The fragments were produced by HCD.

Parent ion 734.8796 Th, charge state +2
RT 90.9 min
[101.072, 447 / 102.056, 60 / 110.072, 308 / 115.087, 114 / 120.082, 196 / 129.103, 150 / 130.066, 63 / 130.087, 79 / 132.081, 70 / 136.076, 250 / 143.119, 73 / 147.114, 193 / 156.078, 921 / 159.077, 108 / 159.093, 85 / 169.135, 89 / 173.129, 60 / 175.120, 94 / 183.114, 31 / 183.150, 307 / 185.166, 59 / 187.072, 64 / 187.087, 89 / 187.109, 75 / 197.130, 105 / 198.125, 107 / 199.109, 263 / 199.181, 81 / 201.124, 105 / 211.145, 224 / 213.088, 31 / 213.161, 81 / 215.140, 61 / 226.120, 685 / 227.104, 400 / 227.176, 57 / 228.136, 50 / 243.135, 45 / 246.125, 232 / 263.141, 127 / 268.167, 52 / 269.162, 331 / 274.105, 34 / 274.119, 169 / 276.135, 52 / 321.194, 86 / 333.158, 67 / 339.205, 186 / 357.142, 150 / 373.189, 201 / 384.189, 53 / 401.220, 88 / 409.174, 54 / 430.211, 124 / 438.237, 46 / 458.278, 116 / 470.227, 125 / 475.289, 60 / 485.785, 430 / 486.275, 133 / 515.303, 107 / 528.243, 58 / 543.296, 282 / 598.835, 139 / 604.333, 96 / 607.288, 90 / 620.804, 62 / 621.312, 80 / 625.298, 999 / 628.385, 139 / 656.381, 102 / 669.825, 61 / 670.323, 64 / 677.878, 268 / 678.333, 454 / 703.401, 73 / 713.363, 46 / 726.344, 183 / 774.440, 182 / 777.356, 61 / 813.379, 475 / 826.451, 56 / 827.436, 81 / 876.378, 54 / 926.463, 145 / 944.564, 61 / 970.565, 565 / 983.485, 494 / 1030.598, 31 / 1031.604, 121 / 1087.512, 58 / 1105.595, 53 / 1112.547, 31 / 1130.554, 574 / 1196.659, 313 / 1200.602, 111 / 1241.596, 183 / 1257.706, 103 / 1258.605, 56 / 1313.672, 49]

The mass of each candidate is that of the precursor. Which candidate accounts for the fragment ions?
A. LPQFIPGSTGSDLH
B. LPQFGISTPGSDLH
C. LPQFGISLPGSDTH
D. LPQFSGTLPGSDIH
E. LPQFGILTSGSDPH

Final answer: B, LPQFGISTPGSDLH. A count of matched b and y ions gives 13 for A, 19 for B, 14 for C, 14 for D and 13 for E.

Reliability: high
Peak identities:
Imm-Q 101.07
Imm-H 110.07
Imm-F 120.08
y1 156.08
IS-CO internal 173.13
IS-H2O internal 183.11
a2 183.15
PQ-CO internal 198.13
TP internal 199.11
IS internal 201.12
b2 211.15
PQ internal 226.12
y2 269.16
QF internal 276.14
b3-H2O 321.19
QFG internal 333.16
b3 339.21
PGSD internal 357.14
PQF internal 373.19
y3 384.19
PQFG internal 430.21
a4 458.28
PGSDL internal 470.23
b4 486.28
a5 515.30
y5 528.24
b5 543.30
y6-H2O 607.29
y12-H2O²⁺ 620.80
y12-H2O²⁺ isotope 621.31
y6 625.30
a6 628.39
b6 656.38
y13-NH3²⁺ 669.83
y13-NH3²⁺ isotope 670.32
y13²⁺ 678.33
y7 726.34
y8 813.38
b8-H2O 826.45
b8-NH3 827.44
y9 926.46
y10 983.49
y11-H2O 1112.55
y11 1130.55
b12 1200.60
y12-NH3 1241.60
y12 1258.61
b13 1313.67